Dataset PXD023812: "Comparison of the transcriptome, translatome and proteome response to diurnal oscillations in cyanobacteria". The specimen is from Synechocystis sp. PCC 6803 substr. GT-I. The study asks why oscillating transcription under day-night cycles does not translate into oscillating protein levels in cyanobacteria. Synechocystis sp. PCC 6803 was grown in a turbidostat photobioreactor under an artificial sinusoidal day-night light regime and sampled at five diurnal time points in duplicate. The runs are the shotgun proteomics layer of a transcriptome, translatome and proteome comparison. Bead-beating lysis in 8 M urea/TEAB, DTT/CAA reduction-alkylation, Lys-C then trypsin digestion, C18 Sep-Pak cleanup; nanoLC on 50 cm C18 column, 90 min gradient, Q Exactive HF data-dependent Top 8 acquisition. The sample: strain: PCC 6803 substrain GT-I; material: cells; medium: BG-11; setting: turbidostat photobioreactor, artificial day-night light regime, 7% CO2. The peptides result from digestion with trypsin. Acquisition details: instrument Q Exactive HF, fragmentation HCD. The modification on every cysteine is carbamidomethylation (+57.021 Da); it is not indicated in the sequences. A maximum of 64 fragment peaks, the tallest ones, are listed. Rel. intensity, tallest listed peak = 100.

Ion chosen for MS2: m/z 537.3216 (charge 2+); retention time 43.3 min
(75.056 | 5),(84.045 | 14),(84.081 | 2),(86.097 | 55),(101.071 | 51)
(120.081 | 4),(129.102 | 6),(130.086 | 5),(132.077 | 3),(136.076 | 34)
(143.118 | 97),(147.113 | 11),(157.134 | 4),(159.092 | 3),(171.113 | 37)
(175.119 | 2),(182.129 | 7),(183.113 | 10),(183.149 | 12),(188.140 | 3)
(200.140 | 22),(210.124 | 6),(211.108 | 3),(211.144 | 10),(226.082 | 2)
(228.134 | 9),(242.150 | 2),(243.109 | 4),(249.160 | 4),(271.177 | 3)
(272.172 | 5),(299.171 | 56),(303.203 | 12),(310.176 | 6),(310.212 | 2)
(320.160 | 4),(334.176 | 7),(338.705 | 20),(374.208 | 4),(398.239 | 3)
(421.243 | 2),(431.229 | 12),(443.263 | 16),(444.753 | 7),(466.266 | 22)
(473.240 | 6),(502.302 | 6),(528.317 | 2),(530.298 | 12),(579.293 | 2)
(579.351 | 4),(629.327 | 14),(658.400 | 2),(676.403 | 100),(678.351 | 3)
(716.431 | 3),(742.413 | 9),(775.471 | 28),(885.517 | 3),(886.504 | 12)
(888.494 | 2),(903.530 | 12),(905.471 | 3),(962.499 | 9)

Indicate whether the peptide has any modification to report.
Nope.

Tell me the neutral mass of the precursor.
Neutral mass = 2 × (m/z − 1.00728) = 1072.629 Da.

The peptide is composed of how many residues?
A total of 10 residues.

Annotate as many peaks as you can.
147.113 = y1 +K | 303.203 = y3 +GV | 466.266 = y4 +Y | 579.351 = y5 +I | 676.403 = y6 +P | 338.705 = y6(2+) | 775.471 = y7 +V | 903.530 = y8 +Q | 171.113 = b2 +GI | 299.171 = b3 +Q | 398.239 = b4 +V | 129.102 = y1-H2O | 130.086 = y1-NH3 | 886.504 = y8-NH3 | 143.118 = a2 | 271.177 = a3 | 528.317 = parent-H2O(2+) | 183.149 = int PI-CO | 200.140 = int QV-CO | 211.144 = int PI | 228.134 = int QV | 242.150 = int IQ | 310.212 = int VPI | 320.160 = int YGV | 374.208 = int PIY | 431.229 = int PIYG | 530.298 = int PIYGV | 84.045 = Imm-Q-NH3 | 84.081 = Imm-K-NH3 | 86.097 = Imm-L/I | 101.071 = Imm-Q | 136.076 = Imm-Y

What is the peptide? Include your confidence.
GIQVPIYGVK (confidence 0.99)
Apparently also in the isolation window: LGYLGVYYK (2+, m/z 538.29): 310.176 = y2 | 334.176 = b3 | 473.240 = y3 | 629.327 = y5 | 742.413 = y6 | 905.471 = y7 | 962.499 = y8